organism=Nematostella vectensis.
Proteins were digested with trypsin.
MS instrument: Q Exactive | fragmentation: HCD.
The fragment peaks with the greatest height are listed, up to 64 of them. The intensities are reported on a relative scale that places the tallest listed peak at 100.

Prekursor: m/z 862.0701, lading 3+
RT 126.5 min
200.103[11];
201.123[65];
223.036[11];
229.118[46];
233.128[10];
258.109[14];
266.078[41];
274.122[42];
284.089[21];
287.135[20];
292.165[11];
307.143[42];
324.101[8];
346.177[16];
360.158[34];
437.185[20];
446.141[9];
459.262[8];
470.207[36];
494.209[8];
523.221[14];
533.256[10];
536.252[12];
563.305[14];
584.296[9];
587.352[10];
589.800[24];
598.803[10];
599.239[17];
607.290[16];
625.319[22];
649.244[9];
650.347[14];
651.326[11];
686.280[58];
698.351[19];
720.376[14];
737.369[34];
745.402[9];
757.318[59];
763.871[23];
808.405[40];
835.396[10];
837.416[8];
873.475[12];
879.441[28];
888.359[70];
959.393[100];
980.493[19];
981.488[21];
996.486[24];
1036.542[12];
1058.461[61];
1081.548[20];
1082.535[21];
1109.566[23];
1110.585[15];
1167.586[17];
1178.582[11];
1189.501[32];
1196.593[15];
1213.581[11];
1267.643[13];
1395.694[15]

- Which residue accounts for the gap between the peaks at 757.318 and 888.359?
  Here the gap is 131.041, a match for methionine (M) with its residue mass of 131.040.

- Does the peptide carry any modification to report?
  Yes. On the peptide: carbamidomethylation on C21.

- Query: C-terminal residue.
  The residue is lysine (K).

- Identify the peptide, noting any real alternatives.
  DIMYKPTFLSAQMVAMASEYC[Carbamidomethyl]K
Estimated probability: 0.99

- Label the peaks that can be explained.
  int(AQ) 200.103, a2 201.123, b2 229.118, int(AMA) 274.122, int(SAQ) 287.135, int(YK) 292.165, y2 307.143, int(YC[Carbamidomethyl]) 324.101, int(PTF) 346.177, b3 360.158, int(PTFL) 459.262, y3 470.207, b4 523.221, b10-H2O²⁺ 589.800, b10²⁺ 598.803, b11-H2O²⁺ 625.319, y5 686.280, b12²⁺ 698.351, y6 757.318, b13²⁺ 763.871, y7 888.359, y8 959.393, b8 996.486, y9 1058.461, b9 1109.566, b10-H2O 1178.582, y10 1189.501, b10 1196.593, b11 1267.643, b12 1395.694

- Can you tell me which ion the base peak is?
  The m/z 959.393 peak is y8, meaning the last 8 residues (AMASEYCK), charge 1+.

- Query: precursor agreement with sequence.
  Error +0.1 ppm vs. calculated m/z 862.0700.